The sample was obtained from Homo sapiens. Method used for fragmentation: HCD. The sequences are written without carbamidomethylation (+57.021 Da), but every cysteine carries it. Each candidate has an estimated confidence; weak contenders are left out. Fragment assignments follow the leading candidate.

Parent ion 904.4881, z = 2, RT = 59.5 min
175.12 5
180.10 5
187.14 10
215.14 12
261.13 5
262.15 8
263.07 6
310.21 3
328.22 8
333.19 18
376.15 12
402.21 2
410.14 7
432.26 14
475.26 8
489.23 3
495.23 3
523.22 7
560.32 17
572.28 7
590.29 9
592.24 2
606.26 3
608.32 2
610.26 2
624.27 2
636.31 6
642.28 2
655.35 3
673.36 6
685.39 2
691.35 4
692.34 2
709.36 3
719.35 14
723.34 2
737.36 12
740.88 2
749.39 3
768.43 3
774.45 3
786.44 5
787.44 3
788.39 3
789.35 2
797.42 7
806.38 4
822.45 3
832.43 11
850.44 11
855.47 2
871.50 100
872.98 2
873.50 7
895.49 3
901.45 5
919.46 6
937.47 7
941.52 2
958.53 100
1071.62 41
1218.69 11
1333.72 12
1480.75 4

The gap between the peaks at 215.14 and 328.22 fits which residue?
For a gap of 113.08, the match is leucine or isoleucine (L/I), with residue mass 113.08.

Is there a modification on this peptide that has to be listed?
Yes. On the peptide: oxidation on M4.

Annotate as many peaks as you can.
y1: 175.12
a2: 187.14
b2: 215.14
LM(ox) internal: 261.13
y2: 262.15
M(ox)D internal: 263.07
b3-18: 310.21
b3: 328.22
y3: 333.19
LM(ox)D internal: 376.15
M(ox)DF internal: 410.14
y4: 432.26
b4: 475.26
LM(ox)DF internal: 523.22
y5: 560.32
b5-18: 572.28
b5: 590.29
b6-64: 673.36
a6: 709.36
b6-18: 719.35
b6: 737.36
y13^2+: 740.88
y7: 774.45
b7-64: 786.44
y14^2+: 797.42
a7: 822.45
b7-18: 832.43
b7: 850.44
y8: 871.50
parent-18^2+: 895.49
b8-18: 919.46
b8: 937.47
y9: 958.53
y10: 1071.62
y11: 1218.69
y12: 1333.72
y13: 1480.75

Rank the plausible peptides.
TLLM(ox)DFLSPTLQVASR 0.99

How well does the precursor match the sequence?
m/z calculated: 904.4848. Resulting error: +3.7 ppm.

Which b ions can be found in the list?
b2, b3, b4, b5, b6, b7 and b8.

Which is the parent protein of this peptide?
Bcl-2-like protein 15 (BCL2L15, Q5TBC7), residues 17 to 32.